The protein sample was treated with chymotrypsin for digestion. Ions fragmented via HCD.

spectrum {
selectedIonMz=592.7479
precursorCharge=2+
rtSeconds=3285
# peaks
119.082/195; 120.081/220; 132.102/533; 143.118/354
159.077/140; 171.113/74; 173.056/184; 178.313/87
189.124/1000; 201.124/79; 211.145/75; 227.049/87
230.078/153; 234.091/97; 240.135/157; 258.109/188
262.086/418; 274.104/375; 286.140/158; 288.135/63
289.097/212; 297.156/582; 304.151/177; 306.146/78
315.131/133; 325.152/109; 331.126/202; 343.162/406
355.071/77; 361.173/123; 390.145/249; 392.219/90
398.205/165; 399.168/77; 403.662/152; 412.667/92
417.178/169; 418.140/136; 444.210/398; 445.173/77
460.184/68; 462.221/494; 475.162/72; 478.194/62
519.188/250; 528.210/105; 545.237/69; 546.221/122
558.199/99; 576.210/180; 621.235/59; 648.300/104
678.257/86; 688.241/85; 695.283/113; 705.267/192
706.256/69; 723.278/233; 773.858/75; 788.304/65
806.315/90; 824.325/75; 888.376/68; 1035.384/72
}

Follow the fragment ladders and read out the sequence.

The precursor at m/z 592.7479, charge 2+, has a neutral mass of 1183.481 Da.

y ions, from the C-terminus, starting at water plus a proton (19.018):
y1 132.102: +113.084 = L/I
y2 189.124: +57.022 = G
y3 304.151: +115.027 = D
y4 361.173: +57.022 = G
y5 462.221: +101.048 = T
From the end of the y ladder to the whole peptide (MH+): 722.27 = a gap of unknown composition

b fragments, read from the N-terminus, starting with one proton (1.007):
b2 262.086: +261.079 = possibly C(+57.02) + T, or M(+15.99) + N (order not shown)
b3 390.145: +128.059 = Q
b4 519.188: +129.043 = E
b5 576.210: +57.022 = G
b6 723.278: +147.068 = F
b7 824.325: +101.047 = T

So far the sequence reads [261.079]QEGFTGDGL, with masses in place of the unread parts. Read L as L or I.

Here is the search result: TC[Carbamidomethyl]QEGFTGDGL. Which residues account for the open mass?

261.079: TC[Carbamidomethyl], 261.078 by calculation
Peptide mass: 1183.482 Da (calculated).

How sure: 99%
Fragment ions: 189.124 is y2; 132.102 is y1; 462.221 is y5; 262.086 is b2; 343.162 is y4-H2O; 444.210 is y5-H2O; 274.104 is internal-TGD; 519.188 is b4; 390.145 is b3; 723.278 is b6; 120.081 is imm(F); 289.097 is internal-C[Carbamidomethyl]Q; 331.126 is internal-TGDG; 705.267 is b6-H2O; 258.109 is internal-QE; 173.056 is internal-GD; 576.210 is b5; 304.151 is y3; 286.140 is y3-H2O; 230.078 is internal-GDG; 159.077 is internal-TG; 418.140 is internal-C[Carbamidomethyl]QE; 315.131 is internal-QEG; 361.173 is y4; 695.283 is a6; 648.300 is y7-H2O; 558.199 is b5-H2O; 234.091 is a2; 806.315 is b7-H2O; 306.146 is internal-GFT; 824.325 is b7; 171.113 is y2-H2O; 1035.384 is b10-H2O; 475.162 is internal-C[Carbamidomethyl]QEG; 706.256 is b6-NH3; 288.135 is internal-GFT-H2O